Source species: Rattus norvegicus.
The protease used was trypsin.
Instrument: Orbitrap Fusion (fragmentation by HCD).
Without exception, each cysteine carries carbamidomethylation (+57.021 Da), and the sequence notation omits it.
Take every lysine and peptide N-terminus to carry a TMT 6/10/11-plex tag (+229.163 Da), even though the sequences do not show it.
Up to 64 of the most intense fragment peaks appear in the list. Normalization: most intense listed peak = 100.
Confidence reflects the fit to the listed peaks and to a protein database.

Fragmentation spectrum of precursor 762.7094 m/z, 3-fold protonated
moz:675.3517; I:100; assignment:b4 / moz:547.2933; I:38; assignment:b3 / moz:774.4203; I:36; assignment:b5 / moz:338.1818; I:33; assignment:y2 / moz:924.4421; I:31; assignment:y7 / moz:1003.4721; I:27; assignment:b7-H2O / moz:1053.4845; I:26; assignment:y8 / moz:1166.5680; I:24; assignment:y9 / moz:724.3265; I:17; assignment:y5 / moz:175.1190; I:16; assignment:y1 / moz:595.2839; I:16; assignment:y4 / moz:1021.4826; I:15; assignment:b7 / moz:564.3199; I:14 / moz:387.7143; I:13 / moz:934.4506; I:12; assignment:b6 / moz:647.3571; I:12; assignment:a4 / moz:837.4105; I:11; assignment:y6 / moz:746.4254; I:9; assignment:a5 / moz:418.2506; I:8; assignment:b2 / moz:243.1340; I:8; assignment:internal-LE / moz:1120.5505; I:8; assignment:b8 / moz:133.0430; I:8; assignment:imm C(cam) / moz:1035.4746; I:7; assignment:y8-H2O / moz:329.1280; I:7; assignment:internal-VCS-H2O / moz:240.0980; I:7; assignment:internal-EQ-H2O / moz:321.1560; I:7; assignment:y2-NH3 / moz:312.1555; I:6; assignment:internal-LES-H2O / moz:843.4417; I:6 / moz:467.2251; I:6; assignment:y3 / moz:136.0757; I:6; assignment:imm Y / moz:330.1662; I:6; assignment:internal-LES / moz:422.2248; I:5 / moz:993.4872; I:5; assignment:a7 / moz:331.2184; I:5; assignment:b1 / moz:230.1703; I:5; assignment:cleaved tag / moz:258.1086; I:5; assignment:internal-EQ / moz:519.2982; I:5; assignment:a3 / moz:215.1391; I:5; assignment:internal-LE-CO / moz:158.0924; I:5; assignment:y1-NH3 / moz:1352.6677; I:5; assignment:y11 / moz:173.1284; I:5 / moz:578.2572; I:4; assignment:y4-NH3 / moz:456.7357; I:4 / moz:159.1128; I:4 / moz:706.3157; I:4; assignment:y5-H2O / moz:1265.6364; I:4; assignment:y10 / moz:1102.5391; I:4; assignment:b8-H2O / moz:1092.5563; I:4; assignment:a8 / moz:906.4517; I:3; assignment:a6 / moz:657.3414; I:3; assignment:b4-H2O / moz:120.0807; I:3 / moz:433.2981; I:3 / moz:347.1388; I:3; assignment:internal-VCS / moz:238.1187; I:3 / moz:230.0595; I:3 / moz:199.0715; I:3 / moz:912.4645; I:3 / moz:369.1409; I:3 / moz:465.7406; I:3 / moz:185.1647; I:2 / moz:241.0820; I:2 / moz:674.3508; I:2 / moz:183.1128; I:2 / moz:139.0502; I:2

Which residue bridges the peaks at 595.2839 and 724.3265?
The separation is 129.0426, consistent with glutamate (E) at residue mass 129.0426.

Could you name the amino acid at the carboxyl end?
Arginine (R)

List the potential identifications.
* TSEQVCSVLESLEQEYR (confident, 99%)

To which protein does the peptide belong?
Kalirin (Kalrn, P97924), residues 984 to 1000.

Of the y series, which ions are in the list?
y1, y2, y3, y4, y5, y6, y7, y8, y9, y10 and y11.